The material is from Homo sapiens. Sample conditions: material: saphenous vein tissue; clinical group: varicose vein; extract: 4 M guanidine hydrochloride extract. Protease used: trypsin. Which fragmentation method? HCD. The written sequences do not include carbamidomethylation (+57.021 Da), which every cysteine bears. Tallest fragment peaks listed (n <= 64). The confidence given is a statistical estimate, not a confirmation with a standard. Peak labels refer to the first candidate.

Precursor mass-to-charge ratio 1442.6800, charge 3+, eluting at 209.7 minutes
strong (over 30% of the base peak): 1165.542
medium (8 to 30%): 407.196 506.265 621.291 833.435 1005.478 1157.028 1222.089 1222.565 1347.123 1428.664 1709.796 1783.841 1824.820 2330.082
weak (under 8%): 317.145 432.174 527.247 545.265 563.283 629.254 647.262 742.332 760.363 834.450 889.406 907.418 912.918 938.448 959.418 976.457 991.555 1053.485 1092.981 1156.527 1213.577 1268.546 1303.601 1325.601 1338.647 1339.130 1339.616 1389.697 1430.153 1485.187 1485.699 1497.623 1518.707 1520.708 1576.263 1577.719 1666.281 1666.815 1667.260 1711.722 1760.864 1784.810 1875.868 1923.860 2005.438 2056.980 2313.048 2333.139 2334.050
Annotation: y3 407.196 | y4 506.265 | y5 621.291 | y7 833.435 | y9 1005.478 | y12 1389.697 | y15 1760.864 | y16 1875.868 | y16++ 938.448 | y20 2330.082 | y20++ 1165.542 | y21++ 1222.089 | y22++ 1303.601 | y23++ 1347.123 | y24++ 1428.664 | y25++ 1485.187 | y26++ 1520.708 | y28++ 1666.281 | y29++ 1709.796 | b3 317.145 | b6 647.262 | b8 907.418 | y20-NH3 2313.048 | y20-H2O++ 1156.527 | y20-NH3++ 1157.028 | y21-NH3++ 1213.577 | y23-NH3++ 1338.647 | y27-NH3++ 1576.263 | b6-H2O 629.254 | b7-H2O 742.332 | b8-H2O 889.406 | b11-NH3 1268.546 | internal TSQD 432.174 | internal LYSY 527.247 | y25++ iso1 1485.699
Suggested sequence: SQTSQDLFSYQALYSYIPQNDDELELRDGDIVDVMEK as its M+1 isotope (confidence 90%)
Molecular formula: C188H286N46O69S | Calculated monoisotopic mass: 4324.0005 Da | Cleavages seen: 19 of 36 | Source protein: Sorbin and SH3 domain-containing protein 1 (SORBS1, Q9BX66) | Precursor neutral mass: 4325.018 Da (M+1 peak)